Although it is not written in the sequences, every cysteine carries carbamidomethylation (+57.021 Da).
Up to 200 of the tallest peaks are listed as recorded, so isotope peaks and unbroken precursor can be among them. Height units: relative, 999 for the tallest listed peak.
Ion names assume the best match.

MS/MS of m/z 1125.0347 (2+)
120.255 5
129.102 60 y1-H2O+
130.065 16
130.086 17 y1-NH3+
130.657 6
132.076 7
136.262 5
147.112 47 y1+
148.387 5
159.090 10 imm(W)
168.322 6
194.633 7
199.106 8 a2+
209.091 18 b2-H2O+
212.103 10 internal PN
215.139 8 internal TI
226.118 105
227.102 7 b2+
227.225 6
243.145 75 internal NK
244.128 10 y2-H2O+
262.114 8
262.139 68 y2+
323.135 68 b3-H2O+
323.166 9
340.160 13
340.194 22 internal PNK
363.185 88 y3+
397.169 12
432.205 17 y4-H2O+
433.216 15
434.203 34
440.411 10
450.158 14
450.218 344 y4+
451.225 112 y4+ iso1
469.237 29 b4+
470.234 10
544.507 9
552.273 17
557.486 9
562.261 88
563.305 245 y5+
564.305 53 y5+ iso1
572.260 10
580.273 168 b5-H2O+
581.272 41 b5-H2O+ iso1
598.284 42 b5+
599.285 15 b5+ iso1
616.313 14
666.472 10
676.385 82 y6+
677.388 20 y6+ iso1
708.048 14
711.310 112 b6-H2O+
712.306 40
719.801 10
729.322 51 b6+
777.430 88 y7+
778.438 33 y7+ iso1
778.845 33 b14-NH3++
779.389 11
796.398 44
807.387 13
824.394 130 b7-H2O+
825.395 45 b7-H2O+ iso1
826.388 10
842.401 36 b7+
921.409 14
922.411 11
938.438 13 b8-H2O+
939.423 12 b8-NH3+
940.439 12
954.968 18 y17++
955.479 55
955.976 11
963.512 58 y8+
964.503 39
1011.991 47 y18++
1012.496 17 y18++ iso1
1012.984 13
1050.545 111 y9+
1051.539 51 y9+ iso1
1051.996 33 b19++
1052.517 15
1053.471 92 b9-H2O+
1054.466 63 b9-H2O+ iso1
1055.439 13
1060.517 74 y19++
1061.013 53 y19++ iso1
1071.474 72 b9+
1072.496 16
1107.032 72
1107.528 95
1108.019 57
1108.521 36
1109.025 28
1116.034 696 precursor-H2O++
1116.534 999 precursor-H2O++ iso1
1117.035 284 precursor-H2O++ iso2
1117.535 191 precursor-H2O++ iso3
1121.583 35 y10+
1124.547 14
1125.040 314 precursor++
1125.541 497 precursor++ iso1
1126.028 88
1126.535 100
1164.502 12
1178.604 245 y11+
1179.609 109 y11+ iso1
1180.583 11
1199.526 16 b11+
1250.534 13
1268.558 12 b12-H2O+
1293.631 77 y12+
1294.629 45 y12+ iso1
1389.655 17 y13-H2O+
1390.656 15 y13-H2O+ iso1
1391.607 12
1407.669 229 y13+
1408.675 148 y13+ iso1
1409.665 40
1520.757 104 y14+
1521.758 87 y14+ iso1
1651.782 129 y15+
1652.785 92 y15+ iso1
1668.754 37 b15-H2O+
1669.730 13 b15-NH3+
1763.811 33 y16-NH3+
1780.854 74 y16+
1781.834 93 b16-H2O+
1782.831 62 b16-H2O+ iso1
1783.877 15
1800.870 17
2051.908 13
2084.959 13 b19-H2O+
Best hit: EPNKEMINDGASWTIISTDK
Confidence: 99%
Formula: C96H153N25O35S
Calculated monoisotopic mass: 2248.0682 Da
Taxon: Homo sapiens

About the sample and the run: Material from Homo sapiens was analysed. Digestion protease: trypsin. Fragment ions were generated by HCD.